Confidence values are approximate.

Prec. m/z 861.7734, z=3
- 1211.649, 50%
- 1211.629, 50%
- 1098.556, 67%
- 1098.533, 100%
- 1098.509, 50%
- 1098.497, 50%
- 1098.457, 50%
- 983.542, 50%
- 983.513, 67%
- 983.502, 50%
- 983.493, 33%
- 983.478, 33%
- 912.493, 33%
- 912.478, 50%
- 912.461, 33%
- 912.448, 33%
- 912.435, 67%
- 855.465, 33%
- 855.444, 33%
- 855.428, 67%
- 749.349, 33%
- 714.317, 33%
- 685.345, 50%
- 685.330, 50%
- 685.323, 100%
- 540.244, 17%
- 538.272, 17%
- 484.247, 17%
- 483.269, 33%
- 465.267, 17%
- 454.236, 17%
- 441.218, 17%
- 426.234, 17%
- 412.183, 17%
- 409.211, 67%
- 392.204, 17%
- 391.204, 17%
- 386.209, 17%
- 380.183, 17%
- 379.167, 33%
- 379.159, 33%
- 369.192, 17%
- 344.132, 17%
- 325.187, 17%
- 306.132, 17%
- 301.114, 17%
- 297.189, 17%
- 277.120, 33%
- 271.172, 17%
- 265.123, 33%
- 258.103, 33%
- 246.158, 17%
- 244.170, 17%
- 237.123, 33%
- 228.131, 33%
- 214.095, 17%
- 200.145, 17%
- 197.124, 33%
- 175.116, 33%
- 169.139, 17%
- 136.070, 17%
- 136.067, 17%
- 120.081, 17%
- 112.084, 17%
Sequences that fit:
1. TYNLQEIGEAGPVIDAGGIFEYAR	firm, 99%
Mods: none
Calculated monoisotopic mass: 2582.2653 Da
Backbone bonds with an ion: 12 of 23
Observed mass: 2582.298 Da
Order taken from the database: T1-Y2, L4-E6, I7-V13, G18-I19, E21-Y22
Peaks accounted for:
175.116,y1+ +R
246.158,y2+ +A
538.272,y4+ +EY
685.330,y5+ +F
855.428,y7+ +GI
912.461,y8+ +G
983.493,y9+ +A
1098.533,y10+ +D
1211.629,y11+ +I
265.123,b2+ +TY
379.159,b3+ +N
749.349,b6+ +LQE
391.204,y6-NH3++
237.123,a2+
301.114,DAGG internal
325.187,AGPV internal
120.081,immonium F

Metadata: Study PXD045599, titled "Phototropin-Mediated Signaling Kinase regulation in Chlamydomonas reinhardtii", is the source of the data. Sample origin: Chlamydomonas reinhardtii. Digestion: trypsin. MS/MS acquired on TripleTOF 5600.